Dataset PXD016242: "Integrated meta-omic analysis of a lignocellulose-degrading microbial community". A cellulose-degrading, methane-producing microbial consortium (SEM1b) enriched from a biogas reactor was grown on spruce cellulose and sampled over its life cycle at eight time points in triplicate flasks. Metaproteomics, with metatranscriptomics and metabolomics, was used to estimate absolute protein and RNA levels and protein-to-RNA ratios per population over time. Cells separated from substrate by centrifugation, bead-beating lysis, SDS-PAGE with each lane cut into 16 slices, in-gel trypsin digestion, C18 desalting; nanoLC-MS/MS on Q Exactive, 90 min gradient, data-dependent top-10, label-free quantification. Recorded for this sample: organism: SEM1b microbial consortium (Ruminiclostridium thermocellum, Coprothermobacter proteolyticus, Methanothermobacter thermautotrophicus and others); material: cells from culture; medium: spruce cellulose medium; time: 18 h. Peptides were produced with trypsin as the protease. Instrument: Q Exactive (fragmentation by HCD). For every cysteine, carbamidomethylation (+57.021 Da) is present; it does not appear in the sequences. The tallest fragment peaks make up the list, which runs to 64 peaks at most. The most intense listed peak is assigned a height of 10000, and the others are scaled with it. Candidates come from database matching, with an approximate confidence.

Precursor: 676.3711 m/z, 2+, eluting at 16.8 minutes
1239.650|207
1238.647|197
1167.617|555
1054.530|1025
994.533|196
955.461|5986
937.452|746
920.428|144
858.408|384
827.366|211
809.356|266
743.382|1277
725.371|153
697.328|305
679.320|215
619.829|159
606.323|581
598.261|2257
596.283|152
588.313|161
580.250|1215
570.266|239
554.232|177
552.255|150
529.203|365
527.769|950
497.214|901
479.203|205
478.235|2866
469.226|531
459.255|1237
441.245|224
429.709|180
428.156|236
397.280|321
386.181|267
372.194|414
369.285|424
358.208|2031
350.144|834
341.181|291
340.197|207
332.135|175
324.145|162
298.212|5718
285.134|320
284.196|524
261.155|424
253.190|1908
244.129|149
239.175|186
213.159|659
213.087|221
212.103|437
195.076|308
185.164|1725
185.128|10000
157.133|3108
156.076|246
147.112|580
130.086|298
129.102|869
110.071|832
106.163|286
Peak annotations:
147.112	y1
261.155	y2
358.208	y3
459.255	y4
606.323	y5
743.382	y6
372.194	y6++
858.408	y7
429.709	y7++
955.461	y8
478.235	y8++
1054.530	y9
527.769	y9++
1167.617	y10
1238.647	y11
619.829	y11++
185.128	b2
298.212	b3
397.280	b4
994.533	b9
129.102	y1-H2O
130.086	y1-NH3
244.129	y2-NH3
340.197	y3-H2O
341.181	y3-NH3
441.245	y4-H2O
588.313	y5-H2O
725.371	y6-H2O
937.452	y8-H2O
469.226	y8-H2O++
157.133	a2
369.285	a4
185.164	IV-CO internal
212.103	PN internal
213.087	PD internal
213.159	IV internal
284.196	AIV internal
285.134	HF internal
350.144	PDH internal
386.181	HFT internal
497.214	PDHF internal
598.261	PDHFT internal
110.071	Imm-H
1239.650	y11 isotope
Ranked matches:
#1 IAIVPDHFTPNK (prob. 80%)
#2 IALVPDHFTPNK (prob. 20%)
The I/L forms fit the peaks equally well.
Observed mass: 1350.728 Da